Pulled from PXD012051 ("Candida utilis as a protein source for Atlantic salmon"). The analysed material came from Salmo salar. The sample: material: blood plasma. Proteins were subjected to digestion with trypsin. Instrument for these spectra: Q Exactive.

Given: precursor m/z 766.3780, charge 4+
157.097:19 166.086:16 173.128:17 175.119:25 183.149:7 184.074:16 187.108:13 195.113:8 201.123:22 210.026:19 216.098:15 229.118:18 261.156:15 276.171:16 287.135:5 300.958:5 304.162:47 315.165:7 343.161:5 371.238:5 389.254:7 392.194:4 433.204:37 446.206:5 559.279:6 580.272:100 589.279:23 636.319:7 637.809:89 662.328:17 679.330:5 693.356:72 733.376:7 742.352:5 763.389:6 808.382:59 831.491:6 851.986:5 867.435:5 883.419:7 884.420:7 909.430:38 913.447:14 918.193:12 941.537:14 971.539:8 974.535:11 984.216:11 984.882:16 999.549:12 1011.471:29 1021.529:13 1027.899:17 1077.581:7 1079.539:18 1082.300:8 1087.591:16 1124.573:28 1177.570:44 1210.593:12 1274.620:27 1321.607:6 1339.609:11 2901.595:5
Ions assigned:
  175.12 y1
  201.12 internal-DL-CO
  216.10 internal-QS
  229.12 internal-DL
  276.17 b2
  287.14 y2-NH3
  304.16 y2
  315.17 b5-NH3²⁺
  343.16 internal-IDN
  371.24 b3-H2O
  389.25 b3
  433.20 y3
  580.27 y4
  693.36 y5
  742.35 y12²⁺
  808.38 y6
  909.43 y7
  913.45 y15²⁺
  1011.47 b8
  1079.54 y9
  1124.57 b9
Matches:
  FKLEQSYDLIDNLKEM[Oxidation]GLTDLFEER (99%)
Formula: C136H212N32O46S
Calculated mass: 3061.4954 Da
Bonds covered: 14 of 24
Source protein: Heparin cofactor 2 (LOC106603687, A0A1S3RLE8)
Position in protein: 411-435
Organism: Salmo salar
Neutral mass: 3061.483 Da
Order not fixed by the main ion series: F1-K2, E4-D8, D11-L13, K14-M16, G17-L18